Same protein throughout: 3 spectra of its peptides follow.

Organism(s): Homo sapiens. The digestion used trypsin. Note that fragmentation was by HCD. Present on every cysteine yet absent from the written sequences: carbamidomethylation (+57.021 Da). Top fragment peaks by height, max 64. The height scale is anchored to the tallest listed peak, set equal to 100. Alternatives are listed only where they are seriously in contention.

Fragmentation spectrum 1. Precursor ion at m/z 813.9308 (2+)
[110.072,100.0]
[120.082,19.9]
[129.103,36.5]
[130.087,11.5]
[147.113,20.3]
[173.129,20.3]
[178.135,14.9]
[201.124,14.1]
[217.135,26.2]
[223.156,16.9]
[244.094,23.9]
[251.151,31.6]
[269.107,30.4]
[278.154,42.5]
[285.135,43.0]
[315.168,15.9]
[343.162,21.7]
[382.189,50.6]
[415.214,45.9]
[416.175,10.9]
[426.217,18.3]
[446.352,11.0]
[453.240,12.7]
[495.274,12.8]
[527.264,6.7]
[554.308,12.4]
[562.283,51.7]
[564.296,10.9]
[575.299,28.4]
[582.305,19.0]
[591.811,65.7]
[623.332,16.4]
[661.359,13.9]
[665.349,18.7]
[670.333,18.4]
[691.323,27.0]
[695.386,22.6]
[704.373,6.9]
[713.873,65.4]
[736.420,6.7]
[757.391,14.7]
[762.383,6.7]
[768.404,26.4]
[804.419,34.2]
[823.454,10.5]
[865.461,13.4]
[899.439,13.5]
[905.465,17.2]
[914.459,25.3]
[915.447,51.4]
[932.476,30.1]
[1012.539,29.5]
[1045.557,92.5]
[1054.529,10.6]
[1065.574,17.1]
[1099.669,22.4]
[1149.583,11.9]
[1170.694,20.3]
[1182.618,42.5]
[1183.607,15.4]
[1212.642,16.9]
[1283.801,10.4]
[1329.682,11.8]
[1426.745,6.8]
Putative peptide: LSPFHLQLEFHMK
Chance of being right: 99%
Peak identities:
110.072 → immonium H
120.082 → immonium F
129.103 → y1-H2O
130.087 → y1-NH3
147.113 → y1
173.129 → a2
201.124 → b2
223.156 → internal HL-CO
251.151 → internal HL
269.107 → internal HM
278.154 → y2
285.135 → internal FH
382.189 → internal PFH
415.214 → y3
416.175 → internal FHM
495.274 → internal PFHL
527.264 → internal LEFH
554.308 → a5
562.283 → y4
564.296 → b5-H2O
582.305 → b5
591.811 → y9^2
623.332 → internal PFHLQ
665.349 → y10^2
691.323 → y5
695.386 → b6
713.873 → y11^2
736.420 → internal PFHLQL
757.391 → y12^2
804.419 → y6
823.454 → b7
914.459 → y7-H2O
915.447 → y7-NH3
932.476 → y7
1045.557 → y8
1065.574 → b9
1182.618 → y9
1212.642 → b10
1329.682 → y10
1426.745 → y11

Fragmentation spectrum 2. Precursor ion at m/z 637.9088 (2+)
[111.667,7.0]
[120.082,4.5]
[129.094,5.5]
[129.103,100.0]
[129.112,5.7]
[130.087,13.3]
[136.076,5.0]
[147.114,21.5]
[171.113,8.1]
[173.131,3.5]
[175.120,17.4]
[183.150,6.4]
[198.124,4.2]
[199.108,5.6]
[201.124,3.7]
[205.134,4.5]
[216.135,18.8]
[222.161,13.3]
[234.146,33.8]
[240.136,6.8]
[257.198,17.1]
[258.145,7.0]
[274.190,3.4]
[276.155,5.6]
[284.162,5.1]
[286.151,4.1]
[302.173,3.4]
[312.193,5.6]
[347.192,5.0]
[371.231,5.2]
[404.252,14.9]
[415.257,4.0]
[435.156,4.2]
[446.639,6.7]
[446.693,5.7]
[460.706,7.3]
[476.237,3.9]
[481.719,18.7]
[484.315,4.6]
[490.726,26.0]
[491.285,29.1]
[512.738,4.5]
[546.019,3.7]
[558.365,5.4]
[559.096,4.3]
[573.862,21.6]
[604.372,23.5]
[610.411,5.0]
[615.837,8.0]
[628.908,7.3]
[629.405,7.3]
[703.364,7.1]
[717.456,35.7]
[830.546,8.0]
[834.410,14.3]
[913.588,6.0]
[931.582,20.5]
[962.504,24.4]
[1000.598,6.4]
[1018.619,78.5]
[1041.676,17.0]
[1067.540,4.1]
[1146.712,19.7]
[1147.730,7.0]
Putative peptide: KKSTIIISGISK
Chance of being right: 99%
Peak identities:
129.103 → y1-H2O
130.087 → y1-NH3
147.114 → y1
171.113 → internal GI
173.131 → internal IS-CO
201.124 → internal IS
216.135 → y2-H2O
234.146 → y2
240.136 → internal ISG-H2O
257.198 → b2
258.145 → internal ISG
284.162 → internal STI-H2O
302.173 → internal STI
371.231 → internal IISG
404.252 → y4
415.257 → internal STII
491.285 → y5
558.365 → b5
573.862 → y11^2
604.372 → y6
628.908 → p-H2O^2
629.405 → p-H2O^2 13C
717.456 → y7
830.546 → y8
913.588 → y9-H2O
931.582 → y9
1000.598 → y10-H2O
1018.619 → y10
1041.676 → b10
1146.712 → y11

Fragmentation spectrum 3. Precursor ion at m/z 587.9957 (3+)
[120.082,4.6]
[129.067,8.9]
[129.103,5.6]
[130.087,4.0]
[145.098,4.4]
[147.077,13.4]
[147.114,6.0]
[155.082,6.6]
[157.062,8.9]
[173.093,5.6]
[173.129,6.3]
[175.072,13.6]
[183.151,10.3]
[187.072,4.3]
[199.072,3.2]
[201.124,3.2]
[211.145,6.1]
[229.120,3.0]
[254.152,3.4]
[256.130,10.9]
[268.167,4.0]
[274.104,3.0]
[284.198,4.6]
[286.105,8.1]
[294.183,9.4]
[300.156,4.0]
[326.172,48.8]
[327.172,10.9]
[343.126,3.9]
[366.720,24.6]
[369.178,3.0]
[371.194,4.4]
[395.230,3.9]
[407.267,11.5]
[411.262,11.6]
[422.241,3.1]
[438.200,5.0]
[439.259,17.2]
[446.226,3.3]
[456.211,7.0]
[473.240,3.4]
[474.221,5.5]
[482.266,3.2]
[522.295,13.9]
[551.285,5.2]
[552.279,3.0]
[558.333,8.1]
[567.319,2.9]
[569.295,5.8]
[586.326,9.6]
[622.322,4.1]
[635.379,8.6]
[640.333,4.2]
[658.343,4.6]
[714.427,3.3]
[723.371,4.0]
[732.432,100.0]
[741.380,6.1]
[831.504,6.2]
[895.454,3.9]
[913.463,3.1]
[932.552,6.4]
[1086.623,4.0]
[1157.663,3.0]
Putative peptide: SSEGLLATATVPLDLFK
Chance of being right: 99%
Peak identities:
120.082 → immonium F
129.103 → y1-H2O
130.087 → y1-NH3
145.098 → internal AT-CO
147.077 → a2
147.114 → y1
155.082 → internal AT-H2O
157.062 → b2-H2O
173.093 → internal AT
173.129 → internal TV-CO
175.072 → b2
183.151 → internal PL-CO
187.072 → internal EG
201.124 → internal TV
211.145 → internal PL
229.120 → internal LD
274.104 → internal SEG
284.198 → internal GLL
286.105 → b3-H2O
294.183 → y2
300.156 → internal EGL
326.172 → internal PLD
343.126 → b4-H2O
366.720 → y6^2
407.267 → y3
411.262 → internal TVPL
439.259 → internal PLDL
446.226 → a5
456.211 → b5-H2O
474.221 → b5
522.295 → y4
569.295 → b6-H2O
586.326 → internal PLDLF
635.379 → y5
640.333 → b7-H2O
658.343 → b7
714.427 → y6-H2O
732.432 → y6
741.380 → b8-H2O
831.504 → y7
913.463 → b10-H2O
932.552 → y8
1086.623 → y10-H2O
1157.663 → y11-H2O

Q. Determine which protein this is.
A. C2 domain-containing protein 2 (C2CD2, Q9Y426).

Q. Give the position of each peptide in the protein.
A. LSPFHLQLEFHMK (158-170), SSEGLLATATVPLDLFK (337-353), KKSTIIISGISK (509-520).

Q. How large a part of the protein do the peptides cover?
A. 6% coverage, from 42 of 696 residues.